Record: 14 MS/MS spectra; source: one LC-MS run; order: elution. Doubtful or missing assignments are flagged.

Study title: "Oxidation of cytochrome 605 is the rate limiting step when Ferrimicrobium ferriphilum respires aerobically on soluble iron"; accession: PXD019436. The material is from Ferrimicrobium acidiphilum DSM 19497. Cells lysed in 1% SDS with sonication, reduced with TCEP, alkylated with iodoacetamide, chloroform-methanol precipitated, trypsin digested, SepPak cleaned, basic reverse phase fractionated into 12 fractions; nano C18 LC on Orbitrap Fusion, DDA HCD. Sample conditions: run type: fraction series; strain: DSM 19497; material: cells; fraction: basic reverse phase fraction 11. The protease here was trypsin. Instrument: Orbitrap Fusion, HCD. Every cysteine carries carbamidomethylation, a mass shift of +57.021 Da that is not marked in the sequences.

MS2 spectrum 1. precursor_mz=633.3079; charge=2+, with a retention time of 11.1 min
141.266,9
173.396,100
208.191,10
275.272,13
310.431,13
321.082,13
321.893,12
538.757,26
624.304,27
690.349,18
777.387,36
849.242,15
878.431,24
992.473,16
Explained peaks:
690.35: y7
777.39: y8 +S
878.43: y9 +T
992.47: y10 +N
538.76: y11-NH3²⁺
624.30: prec-H2O²⁺
Call: TATNTSSQTGAAR (confidence 90%)

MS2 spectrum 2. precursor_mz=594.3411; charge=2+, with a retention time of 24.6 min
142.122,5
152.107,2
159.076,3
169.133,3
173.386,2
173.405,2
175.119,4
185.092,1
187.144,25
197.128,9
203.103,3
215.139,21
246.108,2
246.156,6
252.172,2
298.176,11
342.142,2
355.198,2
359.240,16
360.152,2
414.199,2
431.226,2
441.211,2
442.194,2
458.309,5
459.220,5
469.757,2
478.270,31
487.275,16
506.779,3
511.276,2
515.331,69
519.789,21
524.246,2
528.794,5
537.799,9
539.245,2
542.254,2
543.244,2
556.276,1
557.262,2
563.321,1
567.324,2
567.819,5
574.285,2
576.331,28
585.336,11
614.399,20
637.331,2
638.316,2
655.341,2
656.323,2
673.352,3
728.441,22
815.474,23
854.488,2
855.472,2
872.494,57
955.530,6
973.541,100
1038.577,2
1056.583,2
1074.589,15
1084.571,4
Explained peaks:
175.12: y1 +R
246.16: y2 +A
359.24: y3 +L
458.31: y4 +V
515.33: y5 +G
614.40: y6 +V
728.44: y7 +N
815.47: y8 +S
872.49: y9 +G
973.54: y10 +T
487.28: y10²⁺
1074.59: y11 +T
537.80: y11²⁺
215.14: b2 +LT
574.29: b6
673.35: b7 +V
854.49: y9-H2O
855.47: y9-NH3
955.53: y10-H2O
478.27: y10-H2O²⁺
1056.58: y11-H2O
528.79: y11-H2O²⁺
197.13: b2-H2O
298.18: b3-H2O
355.20: b4-H2O
556.28: b6-H2O
557.26: b6-NH3
655.34: b7-H2O
656.32: b7-NH3
187.14: a2
585.34: prec-H2O²⁺
159.08: int(TG)
185.09: int(TT-H2O)
203.10: int(TT)
246.11: int(TGS)
360.15: int(TGSN)
Call: LTTGSNVGVLAR (confidence 99%)

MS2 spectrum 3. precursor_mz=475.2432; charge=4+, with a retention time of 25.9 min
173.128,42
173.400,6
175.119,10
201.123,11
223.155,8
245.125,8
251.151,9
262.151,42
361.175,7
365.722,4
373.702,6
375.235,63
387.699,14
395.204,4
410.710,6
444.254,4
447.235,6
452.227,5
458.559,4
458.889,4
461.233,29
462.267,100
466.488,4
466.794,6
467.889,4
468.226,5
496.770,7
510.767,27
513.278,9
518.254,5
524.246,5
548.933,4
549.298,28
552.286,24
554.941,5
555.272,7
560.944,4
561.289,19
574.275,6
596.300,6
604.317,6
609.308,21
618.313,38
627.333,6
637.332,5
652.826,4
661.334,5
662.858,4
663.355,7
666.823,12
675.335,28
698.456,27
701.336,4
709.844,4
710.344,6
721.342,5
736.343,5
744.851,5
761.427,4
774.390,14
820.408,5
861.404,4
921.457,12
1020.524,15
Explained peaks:
175.12: y1 +R
262.15: y2 +S
375.24: y3 +L
462.27: y4 +S
549.30: y5 +S
604.32: y16³⁺
201.12: b2 +SL
395.20: b4 +GH
524.25: b5 +E
637.33: b6 +L
774.39: b7 +H
387.70: b7²⁺
921.46: b8 +F
461.23: b8²⁺
1020.52: b9 +V
510.77: b9²⁺
561.29: b10²⁺ +T
618.31: b11²⁺ +N
675.34: b12²⁺ +N
245.13: y2-NH3
444.25: y4-H2O
861.40: y8-NH3
452.23: b8-H2O²⁺
552.29: b10-H2O²⁺
609.31: b11-H2O²⁺
666.82: b12-NH3²⁺
709.84: b13-H2O²⁺
710.34: b13-NH3²⁺
173.13: a2
223.16: int(LH-CO)
251.15: int(LH)
Call: SLGHELHFVTNNSSLSR (confidence 99%)

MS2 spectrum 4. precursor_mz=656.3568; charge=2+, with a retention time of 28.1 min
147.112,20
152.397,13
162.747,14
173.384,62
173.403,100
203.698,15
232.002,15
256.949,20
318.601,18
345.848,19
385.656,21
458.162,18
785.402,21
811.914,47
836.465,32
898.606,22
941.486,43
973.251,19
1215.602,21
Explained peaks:
147.11: y1 +K
785.40: y6
941.49: y8 +GV
Call: GSLLGVQFHPEK (confidence 90%)

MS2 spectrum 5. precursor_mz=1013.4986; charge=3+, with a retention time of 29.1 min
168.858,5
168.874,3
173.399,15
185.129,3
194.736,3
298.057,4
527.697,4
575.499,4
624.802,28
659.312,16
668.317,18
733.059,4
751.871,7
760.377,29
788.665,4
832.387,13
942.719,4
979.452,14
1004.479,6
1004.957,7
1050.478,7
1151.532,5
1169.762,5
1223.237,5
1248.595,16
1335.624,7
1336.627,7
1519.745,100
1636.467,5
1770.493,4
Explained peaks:
1519.75: b13
760.38: b13²⁺
751.87: b13-NH3²⁺
Call: NKEGVITGFCQWVPAPAVNGYSLDLM(+15.99)R (confidence 60%)

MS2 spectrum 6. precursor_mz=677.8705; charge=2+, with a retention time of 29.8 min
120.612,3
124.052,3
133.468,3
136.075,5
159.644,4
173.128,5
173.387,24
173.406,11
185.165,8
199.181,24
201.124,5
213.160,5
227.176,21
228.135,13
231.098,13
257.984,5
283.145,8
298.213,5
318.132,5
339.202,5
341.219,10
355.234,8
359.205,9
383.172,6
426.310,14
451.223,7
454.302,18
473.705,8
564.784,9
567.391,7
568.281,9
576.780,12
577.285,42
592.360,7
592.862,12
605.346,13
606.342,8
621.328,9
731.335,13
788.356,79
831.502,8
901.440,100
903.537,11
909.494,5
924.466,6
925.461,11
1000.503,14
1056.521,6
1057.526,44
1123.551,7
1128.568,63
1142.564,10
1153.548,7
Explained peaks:
359.21: y3 +SPR
731.34: y6 +NEE
788.36: y7 +G
901.44: y8 +L
451.22: y8²⁺
1000.50: y9 +V
1057.53: y10 +G
1128.57: y11 +A
564.78: y11²⁺
621.33: y12²⁺ +L
227.18: b2 +LL
298.21: b3 +A
355.23: b4 +G
454.30: b5 +V
567.39: b6 +L
199.18: a2
426.31: a5
185.17: int(VL-CO)
213.16: int(VL)
228.14: int(AGV)
341.22: int(LAGV)
Call: LLAGVLGNEESPR (confidence 99%)

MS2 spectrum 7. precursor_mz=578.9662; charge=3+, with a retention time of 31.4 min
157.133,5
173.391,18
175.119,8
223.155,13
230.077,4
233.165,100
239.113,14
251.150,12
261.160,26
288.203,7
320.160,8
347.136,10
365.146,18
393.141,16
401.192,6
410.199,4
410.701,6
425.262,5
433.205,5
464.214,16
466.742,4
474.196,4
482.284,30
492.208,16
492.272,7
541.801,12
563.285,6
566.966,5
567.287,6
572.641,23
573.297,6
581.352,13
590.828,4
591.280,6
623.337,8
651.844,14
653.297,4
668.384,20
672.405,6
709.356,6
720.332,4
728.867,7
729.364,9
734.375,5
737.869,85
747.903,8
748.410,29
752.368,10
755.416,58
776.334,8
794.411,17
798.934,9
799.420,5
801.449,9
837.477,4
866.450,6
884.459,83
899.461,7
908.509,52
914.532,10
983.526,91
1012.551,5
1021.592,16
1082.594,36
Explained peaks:
175.12: y1 +R
288.20: y2 +I
425.26: y3 +H
482.28: y4 +G
581.35: y5 +V
668.38: y6 +S
755.42: y7 +S
884.46: y8 +E
983.53: y9 +V
492.27: y9²⁺
1082.59: y10 +V
541.80: y10²⁺
623.34: y11²⁺ +Y
651.84: y12²⁺ +G
709.36: y13²⁺ +D
737.87: y14²⁺ +G
794.41: y15²⁺ +L
261.16: b2 +FL
433.21: b4 +GD
653.30: b6 +GY
752.37: b7 +V
866.45: y8-H2O
728.87: y14-H2O²⁺
233.17: a2
230.08: int(GDG)
320.16: int(GYV)
393.14: int(GDGY)
729.36: y14-H2O²⁺ iso1
Call: FLGDGYVVESSVGHIR (confidence 99%)
Further peaks fit a co-eluting peptide: HIATDLTFIK/2 at m/z 579.83, with b2 251.15, y7 837.48, b8 899.46, y8 908.51, b9 1012.55, y9 1021.59

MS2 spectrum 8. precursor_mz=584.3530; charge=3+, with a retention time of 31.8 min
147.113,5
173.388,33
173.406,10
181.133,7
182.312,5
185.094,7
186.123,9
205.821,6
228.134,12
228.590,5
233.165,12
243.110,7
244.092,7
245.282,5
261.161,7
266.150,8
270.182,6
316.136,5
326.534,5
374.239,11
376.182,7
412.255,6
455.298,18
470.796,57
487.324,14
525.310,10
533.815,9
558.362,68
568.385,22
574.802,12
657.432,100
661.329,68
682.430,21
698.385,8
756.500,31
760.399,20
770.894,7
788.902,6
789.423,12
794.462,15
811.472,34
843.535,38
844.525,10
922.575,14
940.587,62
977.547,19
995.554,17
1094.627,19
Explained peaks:
147.11: y1 +K
374.24: y3 +NI
487.32: y4 +I
558.36: y5 +A
657.43: y6 +V
756.50: y7 +V
843.54: y8 +S
940.59: y9 +P
470.80: y9²⁺
186.12: b2 +GK
455.30: b5 +GIV
568.39: b6 +L
682.43: b7 +N
811.47: b8 +E
995.55: b10 +PS
1094.63: b11 +V
922.58: y9-H2O
977.55: b10-H2O
794.46: b16-NH3²⁺
185.09: int(PS)
228.13: int(LN)
244.09: int(NE)
270.18: int(GIV)
412.26: int(AINI)
Call: GKGIVLNEPSVVAINIK (confidence 99%)

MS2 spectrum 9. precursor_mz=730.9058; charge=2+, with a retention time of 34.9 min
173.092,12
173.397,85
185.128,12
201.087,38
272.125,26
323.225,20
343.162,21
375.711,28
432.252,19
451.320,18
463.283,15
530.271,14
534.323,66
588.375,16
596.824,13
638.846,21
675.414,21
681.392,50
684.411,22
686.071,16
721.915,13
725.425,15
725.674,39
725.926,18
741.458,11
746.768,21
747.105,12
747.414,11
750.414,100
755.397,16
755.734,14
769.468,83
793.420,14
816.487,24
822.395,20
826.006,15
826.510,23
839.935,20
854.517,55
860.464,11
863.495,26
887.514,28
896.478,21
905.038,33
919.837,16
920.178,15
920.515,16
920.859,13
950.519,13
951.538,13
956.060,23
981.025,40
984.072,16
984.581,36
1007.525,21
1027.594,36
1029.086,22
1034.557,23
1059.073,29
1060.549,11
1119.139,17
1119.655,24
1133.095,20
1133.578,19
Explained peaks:
816.49: y8
887.51: y9 +A
1034.56: y10 +M(+15.99)
638.85: y12²⁺ +LE
185.13: b2 +AI
741.46: y7-H2O
Call: AILEM(+15.99)AGITDVLAK (confidence 90%)

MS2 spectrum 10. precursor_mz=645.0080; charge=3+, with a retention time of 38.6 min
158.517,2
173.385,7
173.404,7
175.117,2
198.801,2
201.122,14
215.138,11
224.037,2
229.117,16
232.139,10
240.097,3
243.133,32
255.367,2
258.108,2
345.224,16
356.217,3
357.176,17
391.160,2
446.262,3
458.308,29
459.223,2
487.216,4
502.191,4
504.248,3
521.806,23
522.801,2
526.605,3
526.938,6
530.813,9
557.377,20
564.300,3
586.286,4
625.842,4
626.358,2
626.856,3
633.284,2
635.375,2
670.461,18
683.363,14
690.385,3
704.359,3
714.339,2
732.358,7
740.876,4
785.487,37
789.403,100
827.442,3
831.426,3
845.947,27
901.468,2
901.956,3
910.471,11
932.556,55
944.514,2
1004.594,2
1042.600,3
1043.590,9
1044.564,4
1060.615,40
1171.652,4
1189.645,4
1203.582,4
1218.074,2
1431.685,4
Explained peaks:
446.26: y4
690.39: y6 +MI
625.84: y11²⁺
683.36: y12²⁺ +D
740.88: y13²⁺ +D
789.40: y14²⁺ +P
526.61: y14³⁺
845.95: y15²⁺ +I
564.30: y15³⁺
910.47: y16²⁺ +E
243.13: b2 +LE
356.22: b3 +I
732.36: y13-NH3²⁺
901.47: y16-H2O²⁺
901.96: y16-NH3²⁺
827.44: b15-H2O²⁺
215.14: a2
526.94: y14³⁺ iso1
Call: LEIPDDRFTGVMIALDK (confidence 99%)
Further peaks fit a co-eluting peptide: VEQFDLVILGR/2 at m/z 644.87, with y1 175.12, b2 229.12, y2 232.14, y3 345.22, b3 357.18, y4 458.31, b4 504.25, y5 557.38, y6 670.46, y7 785.49, b7 831.43, y8 932.56, b8 944.51, y9 1060.62

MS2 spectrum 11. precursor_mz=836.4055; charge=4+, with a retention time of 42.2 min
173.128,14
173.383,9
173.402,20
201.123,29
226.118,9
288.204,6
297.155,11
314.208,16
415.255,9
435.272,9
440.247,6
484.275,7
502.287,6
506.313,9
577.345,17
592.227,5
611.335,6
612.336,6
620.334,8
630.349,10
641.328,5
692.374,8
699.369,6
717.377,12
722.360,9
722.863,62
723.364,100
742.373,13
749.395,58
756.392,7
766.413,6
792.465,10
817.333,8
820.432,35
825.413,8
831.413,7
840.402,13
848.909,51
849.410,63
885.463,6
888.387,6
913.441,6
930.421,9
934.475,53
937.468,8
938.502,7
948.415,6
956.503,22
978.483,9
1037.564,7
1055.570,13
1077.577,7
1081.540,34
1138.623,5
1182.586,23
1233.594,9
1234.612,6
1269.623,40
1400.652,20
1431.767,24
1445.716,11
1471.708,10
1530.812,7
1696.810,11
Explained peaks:
288.20: y2 +LR
435.27: y3 +F
506.31: y4 +A
577.35: y5 +A
692.37: y6 +D
749.40: y7 +G
820.43: y8 +A
934.48: y9 +N
1081.54: y10 +F
1182.59: y11 +T
1269.62: y12 +S
1400.65: y13 +M
1471.71: y14 +A
1696.81: y16 +PQ
848.91: y16²⁺
913.44: y17²⁺ +E
201.12: b2 +SL
314.21: b3 +I
415.26: b4 +T
502.29: b5 +S
630.35: b7 +GA
717.38: b8 +S
885.46: b10 +PA
956.50: b11 +A
1055.57: b12 +V
840.40: y16-NH3²⁺
484.28: b5-H2O
612.34: b7-H2O
699.37: b8-H2O
938.50: b11-H2O
1037.56: b12-H2O
1138.62: b13-H2O
173.13: a2
226.12: int(PQ)
297.16: int(PQA)
440.25: int(PAAVT)
849.41: y16²⁺ iso1
Call: SLITSGASPAAVTTMEEPQAMSTFNAGDAAFLR (confidence 99%)

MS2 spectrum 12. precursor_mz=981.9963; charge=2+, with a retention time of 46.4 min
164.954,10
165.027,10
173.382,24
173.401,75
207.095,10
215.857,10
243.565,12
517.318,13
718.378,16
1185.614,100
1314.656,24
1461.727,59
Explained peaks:
718.38: y6
1185.61: y11
1314.66: y12 +E
1461.73: y13 +F
Call: MGSLIFEPALADLSDIDR (confidence 60%)

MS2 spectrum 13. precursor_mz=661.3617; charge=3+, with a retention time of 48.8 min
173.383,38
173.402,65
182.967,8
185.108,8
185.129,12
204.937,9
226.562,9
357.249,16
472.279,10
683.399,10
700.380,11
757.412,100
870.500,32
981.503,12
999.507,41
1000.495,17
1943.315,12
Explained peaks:
357.25: y3 +PIK
472.28: y4 +D
700.38: y6 +EV
757.41: y7 +G
870.50: y8 +I
185.13: b2 +LA
999.51: b10
981.50: b10-H2O
Call: LATPDTTIADLIGEVDPIK (confidence 90%)

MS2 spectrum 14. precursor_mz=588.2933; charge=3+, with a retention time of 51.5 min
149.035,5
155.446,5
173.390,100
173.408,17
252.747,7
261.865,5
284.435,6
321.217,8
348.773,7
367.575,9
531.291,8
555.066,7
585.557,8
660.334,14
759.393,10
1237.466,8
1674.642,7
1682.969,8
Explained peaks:
531.29: y4
660.33: y5 +E
759.39: y6 +V
Call: AEEFLDWLVEQVER (confidence 60%)